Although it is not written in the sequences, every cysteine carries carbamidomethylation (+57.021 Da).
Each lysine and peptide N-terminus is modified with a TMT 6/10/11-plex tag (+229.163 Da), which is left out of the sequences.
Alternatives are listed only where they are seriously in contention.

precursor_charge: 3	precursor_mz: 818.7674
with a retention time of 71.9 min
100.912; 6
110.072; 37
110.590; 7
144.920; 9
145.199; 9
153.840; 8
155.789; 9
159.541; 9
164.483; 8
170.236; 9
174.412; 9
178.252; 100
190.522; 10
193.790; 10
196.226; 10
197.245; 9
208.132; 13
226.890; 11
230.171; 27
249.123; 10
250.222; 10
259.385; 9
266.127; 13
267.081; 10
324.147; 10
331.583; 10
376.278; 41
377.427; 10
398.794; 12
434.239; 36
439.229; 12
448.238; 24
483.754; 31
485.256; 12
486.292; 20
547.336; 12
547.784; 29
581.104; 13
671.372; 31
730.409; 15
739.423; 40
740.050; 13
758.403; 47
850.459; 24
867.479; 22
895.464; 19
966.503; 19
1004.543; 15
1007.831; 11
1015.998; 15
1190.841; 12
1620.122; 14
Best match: AGQANSHAQIGWHQFTDK (confidence 99%)
Modifications: only the fixed ones
Elemental formula: C103[13C]8H166N30[15N]2O31
Theoretical neutral mass: 2453.2606 Da
Share of listed intensity explained: 53%
Bonds covered: 10 of 17
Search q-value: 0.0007
Source protein: Uracil-DNA glycosylase (ung, B8FSV8)
Order not fixed by the main ion series: A1-Q3, A4-N5, I10-W12, F15-D17
Interpreted peaks: imm. H = 110.072; cleaved tag = 230.171; internal-FT = 249.123; internal-HQ = 266.127; internal-WH = 324.147; y(1)+ = 376.278; b(7)-H2O++ = 439.229; b(7)++ = 448.238; b(8)++ = 483.754; internal-QIGW = 485.256; b(3)+ = 486.292; b(9)++ = 547.784; b(5)+ = 671.372; a(6)+ = 730.409; y(4)+ = 739.423; b(6)+ = 758.403; y(5)-NH3+ = 850.459; y(5)+ = 867.479; b(7)+ = 895.464; b(8)+ = 966.503; y(6)+ = 1004.543

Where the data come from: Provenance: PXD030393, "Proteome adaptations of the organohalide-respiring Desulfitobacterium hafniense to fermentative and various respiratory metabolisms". The sample was taken from Desulfitobacterium hafniense DCB-2. Experimental condition: strain: DCB-2; material: cells; extract: OFF-Gel peptide fraction; fraction: 10. Protease used: trypsin. The fragmentation method was HCD, and the measurements were made on Orbitrap Fusion Lumos.